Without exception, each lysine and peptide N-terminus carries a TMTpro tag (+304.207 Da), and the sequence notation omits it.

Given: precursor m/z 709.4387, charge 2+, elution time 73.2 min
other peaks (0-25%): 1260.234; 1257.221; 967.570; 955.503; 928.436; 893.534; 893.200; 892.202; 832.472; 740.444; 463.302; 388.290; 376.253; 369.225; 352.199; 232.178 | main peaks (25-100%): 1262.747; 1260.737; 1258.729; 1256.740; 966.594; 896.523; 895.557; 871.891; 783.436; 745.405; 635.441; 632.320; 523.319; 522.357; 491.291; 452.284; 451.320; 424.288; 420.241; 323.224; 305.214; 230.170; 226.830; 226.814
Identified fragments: 451.320 y1, 522.357 y2, 635.441 y3, 895.557 y5, 966.594 y6, 452.284 b1, 523.319 b2, 783.436 b4, 896.523 b5, 424.288 a1, 305.214 intact tag
Sequences that fit:
1. FAPYLAK (99%)
Calculated mass: 1416.8626 Da
Precursor error: +0.2 ppm
Explained intensity: 40%
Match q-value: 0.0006
Residues the ladder does not order: P3-Y4

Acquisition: Proteolysis was carried out with trypsin. Mass spectrometer used: Orbitrap Fusion Lumos.